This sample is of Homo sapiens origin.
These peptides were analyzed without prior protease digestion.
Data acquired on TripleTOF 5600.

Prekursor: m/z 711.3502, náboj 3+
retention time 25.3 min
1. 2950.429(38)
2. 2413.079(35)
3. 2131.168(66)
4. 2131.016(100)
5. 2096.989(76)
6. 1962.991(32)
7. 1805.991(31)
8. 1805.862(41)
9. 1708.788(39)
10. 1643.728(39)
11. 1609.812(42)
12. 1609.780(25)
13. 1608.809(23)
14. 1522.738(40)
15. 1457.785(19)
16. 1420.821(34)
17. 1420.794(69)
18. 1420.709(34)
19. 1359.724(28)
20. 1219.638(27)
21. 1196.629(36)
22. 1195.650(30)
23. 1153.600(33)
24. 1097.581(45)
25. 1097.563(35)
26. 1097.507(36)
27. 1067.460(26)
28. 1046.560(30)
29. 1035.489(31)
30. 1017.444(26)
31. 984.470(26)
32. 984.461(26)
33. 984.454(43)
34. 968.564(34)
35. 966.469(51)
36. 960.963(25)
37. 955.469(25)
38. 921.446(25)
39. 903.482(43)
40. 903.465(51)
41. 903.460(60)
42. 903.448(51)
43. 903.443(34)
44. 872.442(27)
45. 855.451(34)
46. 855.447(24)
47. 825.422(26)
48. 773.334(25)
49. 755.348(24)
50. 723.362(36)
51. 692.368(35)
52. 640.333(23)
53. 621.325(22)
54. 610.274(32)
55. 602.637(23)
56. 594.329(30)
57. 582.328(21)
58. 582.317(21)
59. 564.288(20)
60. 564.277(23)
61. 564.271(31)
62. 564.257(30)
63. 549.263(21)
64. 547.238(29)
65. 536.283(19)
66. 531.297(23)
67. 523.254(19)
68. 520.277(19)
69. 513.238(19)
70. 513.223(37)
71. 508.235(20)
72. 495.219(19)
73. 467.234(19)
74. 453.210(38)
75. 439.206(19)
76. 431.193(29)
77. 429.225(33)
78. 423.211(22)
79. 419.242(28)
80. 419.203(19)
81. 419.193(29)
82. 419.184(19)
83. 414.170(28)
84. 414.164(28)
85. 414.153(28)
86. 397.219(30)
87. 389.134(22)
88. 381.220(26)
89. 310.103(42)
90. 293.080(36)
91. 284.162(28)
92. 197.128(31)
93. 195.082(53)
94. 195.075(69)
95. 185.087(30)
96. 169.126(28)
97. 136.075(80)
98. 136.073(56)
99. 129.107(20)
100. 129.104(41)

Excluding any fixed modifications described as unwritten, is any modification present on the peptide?
No, none to report.

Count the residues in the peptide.
It has 18 residues.

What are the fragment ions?
136.075 is immonium Y, 195.075 is b2-NH3, 284.162 is internal PVS, 310.103 is b3-NH3, 414.164 is internal SYY, 419.203 is y7-H2O^2+, 523.254 is b5, 547.238 is y5-NH3, 564.257 is y5, 602.637 is y15^3+, 610.274 is b6, 692.368 is y6, 755.348 is b7-H2O, 773.334 is b7, 903.448 is y15^2+, 960.963 is y16^2+, 966.469 is y8-H2O, 984.461 is y8, 1035.489 is b9, 1097.563 is y9, 1196.629 is y10, 1522.738 is y12, 1609.780 is y13, 1805.862 is y15

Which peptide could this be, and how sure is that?
NPDPVSYYVIEYKSKSQD (confidence 0.99)